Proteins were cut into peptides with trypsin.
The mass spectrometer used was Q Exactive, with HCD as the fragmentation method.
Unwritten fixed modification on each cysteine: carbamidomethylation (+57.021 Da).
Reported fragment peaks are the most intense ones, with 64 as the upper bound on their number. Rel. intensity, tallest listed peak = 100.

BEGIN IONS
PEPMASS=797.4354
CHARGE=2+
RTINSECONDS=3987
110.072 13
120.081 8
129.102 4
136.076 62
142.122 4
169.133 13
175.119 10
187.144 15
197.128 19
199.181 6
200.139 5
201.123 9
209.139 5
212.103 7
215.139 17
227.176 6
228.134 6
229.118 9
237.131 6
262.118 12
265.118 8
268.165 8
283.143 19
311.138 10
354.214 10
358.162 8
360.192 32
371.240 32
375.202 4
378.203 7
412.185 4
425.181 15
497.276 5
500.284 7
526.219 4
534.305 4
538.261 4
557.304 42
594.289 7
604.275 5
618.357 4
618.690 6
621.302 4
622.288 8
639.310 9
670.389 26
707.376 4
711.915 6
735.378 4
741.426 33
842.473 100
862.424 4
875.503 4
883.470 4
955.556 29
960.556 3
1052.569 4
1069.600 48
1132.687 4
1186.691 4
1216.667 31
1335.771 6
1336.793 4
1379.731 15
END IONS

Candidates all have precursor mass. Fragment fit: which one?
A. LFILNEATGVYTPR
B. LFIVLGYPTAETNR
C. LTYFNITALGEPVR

C, that is, LTYFNITALGEPVR. Matched b and y ion counts: 1 for A, 1 for B and 14 for C.

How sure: almost certain, 99%
Fragment matches: immonium F 120.081, immonium Y 136.076, y1 175.119, a2 187.144, b2-H2O 197.128, int(NI-CO) 200.139, b2 215.139, int(NI) 228.134, int(FN) 262.118, int(TY) 265.118, int(YF-CO) 283.143, int(YF) 311.138, y3-NH3 354.214, b3-H2O 360.192, y3 371.240, int(FNI) 375.202, b3 378.203, int(TYF) 412.185, int(YFN) 425.181, y4 500.284, y5 557.304, b5-H2O 621.302, b5-NH3 622.288, b5 639.310, y6 670.389, b6-NH3 735.378, y7 741.426, y8 842.473, y9 955.556, y10-NH3 1052.569, y10 1069.600, y11 1216.667, y12 1379.731